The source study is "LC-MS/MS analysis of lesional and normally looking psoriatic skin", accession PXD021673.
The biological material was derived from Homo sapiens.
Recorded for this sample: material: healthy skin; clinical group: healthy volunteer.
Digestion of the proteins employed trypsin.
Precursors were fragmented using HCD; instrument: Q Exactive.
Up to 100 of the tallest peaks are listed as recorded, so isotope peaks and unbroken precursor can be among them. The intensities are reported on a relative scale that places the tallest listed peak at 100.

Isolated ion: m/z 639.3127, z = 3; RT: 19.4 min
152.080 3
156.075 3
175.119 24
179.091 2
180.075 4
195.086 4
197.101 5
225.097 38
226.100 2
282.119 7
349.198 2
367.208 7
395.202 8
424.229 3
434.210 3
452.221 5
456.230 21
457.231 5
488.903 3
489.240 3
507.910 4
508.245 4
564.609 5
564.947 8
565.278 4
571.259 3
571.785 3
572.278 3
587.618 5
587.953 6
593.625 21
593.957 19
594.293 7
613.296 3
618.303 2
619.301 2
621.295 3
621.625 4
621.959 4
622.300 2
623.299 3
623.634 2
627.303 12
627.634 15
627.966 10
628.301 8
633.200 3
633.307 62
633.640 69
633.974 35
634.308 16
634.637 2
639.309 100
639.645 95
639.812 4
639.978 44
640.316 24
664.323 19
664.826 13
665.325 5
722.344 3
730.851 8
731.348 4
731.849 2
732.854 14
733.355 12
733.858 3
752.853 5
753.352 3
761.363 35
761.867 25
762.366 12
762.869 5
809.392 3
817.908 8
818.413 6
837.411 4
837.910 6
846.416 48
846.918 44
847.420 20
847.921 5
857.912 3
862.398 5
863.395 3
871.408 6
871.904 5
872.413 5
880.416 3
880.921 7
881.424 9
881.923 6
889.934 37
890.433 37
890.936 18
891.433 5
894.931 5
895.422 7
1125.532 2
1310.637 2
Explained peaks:
- y1, 175.119
- y4, 456.230
- y5, 571.259
- y11++, 571.785
- y13++, 664.323
- y14++, 732.854
- y15++, 761.363
- y16++, 817.908
- y17++, 846.416
- y17+++, 564.609
- y18++, 889.934
- y18+++, 593.625
- b2, 225.097
- b3, 282.119
- b4, 395.202
- b5, 452.221
- b15++, 730.851
- b18++, 871.408
- y7-NH3, 809.392
- y11-NH3, 1125.532
- y12-NH3++, 627.303
- y15-NH3++, 752.853
- y17-H2O++, 837.411
- y17-NH3++, 837.910
- y18-H2O++, 880.921
- y18-NH3++, 881.424
- b5-H2O, 434.210
- b15-NH3++, 722.344
- b18-H2O++, 862.398
- a2, 197.101
- a4, 367.208
- a5, 424.229
- prec-H2O+++, 633.307
- prec+++, 639.309
- internal GH, 195.086
- b2 M+1, 226.100
- y4 M+1, 457.231
- y17+++ M+1, 564.947
- y17+++ M+2, 565.278
- y18+++ M+1, 593.957
- y18+++ M+2, 594.293
- prec-H2O+++ M+1, 633.640
- prec-H2O+++ M+2, 633.974
- prec-H2O+++ M+3, 634.308
- prec+++ M+1, 639.645
- prec+++ M+2, 639.978
- prec+++ M+3, 640.316
- y13++ M+1, 664.826
- y13++ M+2, 665.325
- b15++ M+1, 731.348
- b15++ M+2, 731.849
- y14++ M+1, 733.355
- y14++ M+2, 733.858
- y15-NH3++ M+1, 753.352
- y15++ M+1, 761.867
- y15++ M+2, 762.366
- y15++ M+3, 762.869
- y16++ M+1, 818.413
- y17++ M+1, 846.918
- y17++ M+2, 847.420
- y17++ M+3, 847.921
- b18++ M+1, 871.904
- b18++ M+2, 872.413
- y18-NH3++ M+1, 881.923
- y18++ M+1, 890.433
- y18++ M+2, 890.936
- y18++ M+3, 891.433
Candidate sequences: {"HSGIGHGQASSAVRDSGHR": "very high, 99%"}
Theoretical neutral mass: 1914.9157 Da; Error: +0.3 ppm; Intensity explained: 89%; Bond coverage: 10 of 18; Source protein: Filaggrin (FLG, P20930); Stretches of unproven order: G7-Q8, A9-R14, S16-H18